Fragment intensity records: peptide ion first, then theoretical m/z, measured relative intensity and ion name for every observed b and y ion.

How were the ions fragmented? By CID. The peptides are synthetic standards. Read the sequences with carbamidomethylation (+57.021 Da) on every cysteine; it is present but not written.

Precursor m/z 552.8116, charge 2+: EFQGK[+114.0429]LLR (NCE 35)
175.119|370 y1
277.118|70 b2
288.203|529 y2
350.727|20 y5++
401.287|799 y3
405.177|90 b3
414.756|400 y6++
462.198|30 b4
488.290|180 y7++
643.425|130 y4
700.446|999 y5
704.336|90 b5
817.420|110 b6
828.505|390 y6
930.504|230 b7

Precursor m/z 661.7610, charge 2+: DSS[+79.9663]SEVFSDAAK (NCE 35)
203.066|40 b2
218.150|40 y2
289.187|40 y3
319.661|10 y6++
369.195|30 y7++
370.065|40 b3
404.214|90 y4
433.716|10 y8++
457.097|20 b4
477.232|130 y9++
491.246|400 y5
560.732|70 y10++
586.139|160 b5
604.248|999 y11++
638.314|509 y6
685.208|60 b6
737.383|410 y7
832.276|60 b7
866.425|90 y8
919.308|20 b8
953.457|60 y9
1034.335|10 b9
1105.372|20 b10
1120.456|60 y10
1176.409|60 b11

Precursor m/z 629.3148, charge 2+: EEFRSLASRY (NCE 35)
259.092|10 b2
425.214|40 y3
496.251|70 y4
500.272|999 y8++
538.778|310 b9++
562.262|30 b4
564.793|210 y9++
609.336|40 y5
696.367|140 y6
762.378|20 b6
833.415|30 b7
920.447|20 b8

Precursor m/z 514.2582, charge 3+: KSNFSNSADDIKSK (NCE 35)
216.134|20 b2
234.145|140 y2
295.679|50 y5++
330.177|40 b3
353.193|170 y6++
362.240|40 y3
388.711|20 y7++
432.227|20 y8++
475.324|10 y4
476.212|999 b9++
477.246|180 b4
489.249|100 y9++
532.765|10 y10++
533.725|40 b10++
564.278|50 b5
590.351|60 y5
654.315|140 b12++
663.320|30 y12++
678.321|40 b6
697.831|130 b13++
705.378|130 y6
706.836|280 y13++
1066.444|20 b10

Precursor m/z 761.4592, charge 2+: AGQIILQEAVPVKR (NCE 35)
257.124|90 b3
303.214|40 y2
370.208|120 b4
399.745|10 y7++
402.282|20 y3
463.775|40 y8++
483.293|130 b5
499.335|999 y4
520.317|70 y9++
576.859|160 y10++
596.377|200 b6
598.404|290 y5
633.401|190 y11++
669.441|350 y6
674.403|50 b13++
697.430|320 y12++
724.435|90 b7
725.941|90 y13++
798.483|350 y7
853.478|110 b8
924.515|220 b9
926.542|519 y8
1023.583|340 b10
1039.626|579 y9
1120.636|30 b11
1152.710|250 y10
1219.704|20 b12
1265.794|30 y11
1347.799|30 b13

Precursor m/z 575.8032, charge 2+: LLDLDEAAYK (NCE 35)
227.175|160 b2
310.176|40 y2
342.202|120 b3
381.213|30 y3
452.250|30 y4
455.286|40 b4
519.261|20 y9++
581.293|20 y5
696.320|210 y6
699.356|10 b6
770.393|20 b7
809.404|150 y7
841.430|40 b8
924.431|999 y8
1004.494|30 b9
1037.515|50 y9

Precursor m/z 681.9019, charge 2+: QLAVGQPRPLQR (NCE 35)
242.150|143 b2
303.178|57 y2
313.187|271 b3
383.738|128 y6++
412.255|100 b4
416.262|29 y3
425.748|29 b8++
447.767|71 y7++
469.277|114 b5
476.278|171 y8++
513.314|999 y4
525.812|157 y9++
530.817|29 b10++
561.331|442 y10++
594.846|185 b11++
597.336|128 b6
617.873|243 y11++
669.415|57 y5
766.468|243 y6
850.489|585 b8
894.527|57 y7
947.542|29 b9
951.548|157 y8
1050.617|57 y9
1060.626|86 b10
1121.654|57 y10
1188.685|828 b11
1234.738|71 y11